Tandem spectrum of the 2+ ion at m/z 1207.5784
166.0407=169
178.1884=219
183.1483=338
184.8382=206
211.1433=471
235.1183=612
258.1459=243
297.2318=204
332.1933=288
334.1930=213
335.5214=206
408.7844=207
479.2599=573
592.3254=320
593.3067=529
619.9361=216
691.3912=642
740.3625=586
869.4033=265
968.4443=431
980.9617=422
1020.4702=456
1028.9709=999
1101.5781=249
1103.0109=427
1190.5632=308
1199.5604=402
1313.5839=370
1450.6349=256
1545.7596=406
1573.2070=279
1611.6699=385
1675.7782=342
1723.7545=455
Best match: PLFPHVLC(cam)HNC(cam)AVEFNFGQK
Assignment confidence: 0.99
Elemental formula: C110H160N30O28S2; Calculated monoisotopic mass: 2413.1460 Da; Precursor error: -1.5 ppm; Bond coverage: 12 of 19; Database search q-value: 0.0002; Protein: Heterogeneous nuclear ribonucleoprotein U (HNRNPU, Q00839); Organism: Homo sapiens; Precursor neutral mass: 2413.142 Da; Residues whose order the peaks leave open: P1-L2, P4-H5, L7-C8, C11-V13, G18-K20
Annotated peaks:
a2 183.1483
b2 211.1433
PH internal 235.1183
y2-NH3 258.1459
y3 332.1933
y4 479.2599
b5 592.3254
y5 593.3067
b6 691.3912
y6 740.3625
y7 869.4033
b16 2+ 968.4443
y17-NH3 2+ 1020.4702
y17 2+ 1028.9709
b9 1101.5781
y10 1199.5604
y11 1313.5839
y12 1450.6349
b13 1545.7596
y14 1723.7545

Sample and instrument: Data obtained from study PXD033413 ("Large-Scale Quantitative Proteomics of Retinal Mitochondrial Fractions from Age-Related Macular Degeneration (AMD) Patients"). Sample source (organism): Homo sapiens. Experimental condition: material: retinal pigment epithelium, organelle-enriched fraction; clinical group: early AMD (Minnesota Grading System stage 2). The digest was prepared with trypsin. Run on Orbitrap Fusion Lumos.